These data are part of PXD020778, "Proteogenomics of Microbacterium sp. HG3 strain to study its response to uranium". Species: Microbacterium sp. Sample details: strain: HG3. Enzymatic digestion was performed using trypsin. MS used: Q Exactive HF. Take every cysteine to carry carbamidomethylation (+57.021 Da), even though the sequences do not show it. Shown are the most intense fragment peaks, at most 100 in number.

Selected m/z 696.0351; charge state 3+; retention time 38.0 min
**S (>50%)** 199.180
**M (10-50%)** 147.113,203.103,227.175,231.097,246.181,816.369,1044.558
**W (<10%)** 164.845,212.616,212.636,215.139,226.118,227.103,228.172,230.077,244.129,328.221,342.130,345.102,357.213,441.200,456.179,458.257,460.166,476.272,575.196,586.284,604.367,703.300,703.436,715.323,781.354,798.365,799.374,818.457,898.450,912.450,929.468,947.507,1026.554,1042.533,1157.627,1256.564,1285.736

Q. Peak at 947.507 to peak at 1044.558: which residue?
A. A difference of 97.051 is observed; it matches proline (P), residue mass 97.053.

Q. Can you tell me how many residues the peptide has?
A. A total of 18 residues.

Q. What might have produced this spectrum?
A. LITENDDKLPEDVKTEVK (confidence 99%)

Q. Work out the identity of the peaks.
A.
147.113: y1
246.181: y2
476.272: y4
604.367: y5
703.436: y6
818.457: y7
947.507: y8
1044.558: y9
1157.627: y10
1285.736: y11
227.175: b2
328.221: b3
929.468: b8
1042.533: b9
228.172: y2-H2O
357.213: y3-H2O
458.257: y4-H2O
1026.554: y9-H2O
912.450: b16-NH3++
199.180: a2
203.103: internal-TE-CO
215.139: internal-IT
227.103: internal-PE
230.077: internal-ND
231.097: internal-TE
244.129: internal-DK
342.130: internal-PED
345.102: internal-NDD
441.200: internal-PEDV
460.166: internal-TEND